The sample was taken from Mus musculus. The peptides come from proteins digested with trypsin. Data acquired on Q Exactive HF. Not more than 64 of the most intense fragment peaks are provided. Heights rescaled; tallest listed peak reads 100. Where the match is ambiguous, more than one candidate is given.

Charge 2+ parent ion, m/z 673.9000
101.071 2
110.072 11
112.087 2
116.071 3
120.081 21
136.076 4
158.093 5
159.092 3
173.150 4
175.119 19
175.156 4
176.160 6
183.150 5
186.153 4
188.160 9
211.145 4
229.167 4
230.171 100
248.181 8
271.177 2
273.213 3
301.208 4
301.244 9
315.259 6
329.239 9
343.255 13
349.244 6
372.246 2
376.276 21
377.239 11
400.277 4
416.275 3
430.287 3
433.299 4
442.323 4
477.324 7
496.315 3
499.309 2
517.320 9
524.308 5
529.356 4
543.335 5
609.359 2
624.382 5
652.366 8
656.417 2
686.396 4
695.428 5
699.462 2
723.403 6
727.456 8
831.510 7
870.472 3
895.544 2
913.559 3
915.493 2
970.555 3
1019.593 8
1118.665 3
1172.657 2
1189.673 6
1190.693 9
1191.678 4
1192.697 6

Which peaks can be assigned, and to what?
230.17  intact tag
120.08  immonium F
376.28  y1
377.24  b1
652.37  b3
477.32  y2
349.24  a1
723.40  b4
695.43  y4
524.31  b2
870.47  b5
496.32  a2
970.56  y6
101.07  immonium Q

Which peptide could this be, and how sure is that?
(tmt)-FFQAFTK(tmt)
ID confidence: confident, 99%